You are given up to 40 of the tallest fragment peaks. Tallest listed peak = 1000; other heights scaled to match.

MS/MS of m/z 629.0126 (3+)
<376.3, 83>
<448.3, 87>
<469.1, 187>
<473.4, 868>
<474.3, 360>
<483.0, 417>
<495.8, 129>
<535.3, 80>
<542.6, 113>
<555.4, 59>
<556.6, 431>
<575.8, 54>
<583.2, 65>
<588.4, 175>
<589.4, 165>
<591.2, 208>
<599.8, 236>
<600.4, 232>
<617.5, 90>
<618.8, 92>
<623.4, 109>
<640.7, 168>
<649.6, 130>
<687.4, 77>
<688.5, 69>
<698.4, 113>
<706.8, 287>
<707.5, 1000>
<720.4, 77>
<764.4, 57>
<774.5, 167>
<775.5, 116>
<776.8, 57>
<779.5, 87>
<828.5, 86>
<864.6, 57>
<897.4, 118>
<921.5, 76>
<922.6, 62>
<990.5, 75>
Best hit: [TMT6plex]-VPEQGSHFSVDPK[TMT6plex] (almost certain)
Calculated monoisotopic mass: 1884.0147 Da
Mass error: +0.7 ppm
Matched intensity: 49%
Bond coverage: 7 of 12
Protein: Centrosomal protein of 192 kDa (CEP192, Q8TEP8)
Protein positions: 1686-1698
Taxon: Homo sapiens
Fragment ions: 376.3 -> y1 | 473.4 -> y2 | 474.3 -> y2 isotope | 483.0 -> b7++ | 555.4 -> b3 | 556.6 -> b8++ | 588.4 -> y3 | 599.8 -> b9++ | 623.4 -> p-H2O+++ | 649.6 -> b10++ | 687.4 -> y4 | 706.8 -> b11++ | 774.5 -> y5 | 921.5 -> y6

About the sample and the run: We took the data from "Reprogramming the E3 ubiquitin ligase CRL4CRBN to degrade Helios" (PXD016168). Source species: Homo sapiens. Conditions of this sample: run type: fraction series; strain: Jurkat; material: cells; health: T-cell acute lymphoblastic leukemia cell line; time: 4 hours; tmt channels: vehicle (DMSO) x3, ALV1 1 µM, ALV2 1 µM; fraction: 16. Proteolysis was carried out with trypsin. Data were collected with CID fragmentation on Orbitrap Fusion Lumos. Fragments were measured at unit resolution, so match them within 0.5 m/z.